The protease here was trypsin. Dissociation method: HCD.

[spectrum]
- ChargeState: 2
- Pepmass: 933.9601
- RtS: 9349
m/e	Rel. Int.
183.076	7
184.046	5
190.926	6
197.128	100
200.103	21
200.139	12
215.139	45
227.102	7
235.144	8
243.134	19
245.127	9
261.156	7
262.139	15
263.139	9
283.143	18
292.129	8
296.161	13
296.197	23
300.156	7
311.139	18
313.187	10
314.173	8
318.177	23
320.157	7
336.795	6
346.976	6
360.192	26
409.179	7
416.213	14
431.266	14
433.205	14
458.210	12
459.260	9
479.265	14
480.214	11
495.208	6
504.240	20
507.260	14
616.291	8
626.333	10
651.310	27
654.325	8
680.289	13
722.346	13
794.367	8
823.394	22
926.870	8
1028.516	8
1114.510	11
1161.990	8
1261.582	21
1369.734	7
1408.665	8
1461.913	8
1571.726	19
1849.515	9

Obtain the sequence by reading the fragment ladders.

Given a precursor m/z of 933.9601 and a charge of 2+, the neutral mass equals 1865.906 Da.

y ladder as read from the C-terminus, with water plus a proton (19.018) as the base:
y2 261.156: +242.138 = tentatively E + L/I, or K + N, order unknown
y3 318.177: +57.021 = G
y4 433.205: +115.028 = D
y5 504.240: +71.035 = A
y6 651.310: +147.070 = F
y7 722.346: +71.036 = A
y8 823.394: +101.048 = T
y10 1114.510: +291.116 = tentatively Q + Y, order unknown
y11 1261.582: +147.072 = F
y13 1571.726: +310.144 = tentatively F + Y, order unknown
Intact peptide (MH+) less the final y ion: 295.19 = a stretch that the mass alone does not identify

b ladder from the N-terminus, baseline proton = 1.007:
b2 197.128: +196.121 = tentatively P + V, order unknown
b3 296.197: +99.069 = V
b4 459.260: +163.063 = Y

From b 459.260, y 1261.582 and the neutral mass: 147.08 = F

These singly charged ions give only part of the sequence: [196.121]VYFF[291.116]TAFADG[242.138].

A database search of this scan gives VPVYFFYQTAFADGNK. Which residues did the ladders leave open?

196.121 = VP (calculated 196.121)
291.116 = YQ (calculated 291.122)
242.138 = NK (calculated 242.138)
Whole peptide: calculated 1865.899 Da, measured 1865.906.

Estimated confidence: 0.99
Interpreted peaks: 197.128 b2; 261.156 y2; 296.197 b3; 318.177 y3; 360.192 internal PVY; 431.266 a4; 433.205 y4; 458.210 internal YFF; 459.260 b4; 504.240 y5; 507.260 internal PVYF; 651.310 y6; 654.325 internal PVYFF; 722.346 y7; 823.394 y8; 1114.510 y10; 1261.582 y11; 1571.726 y13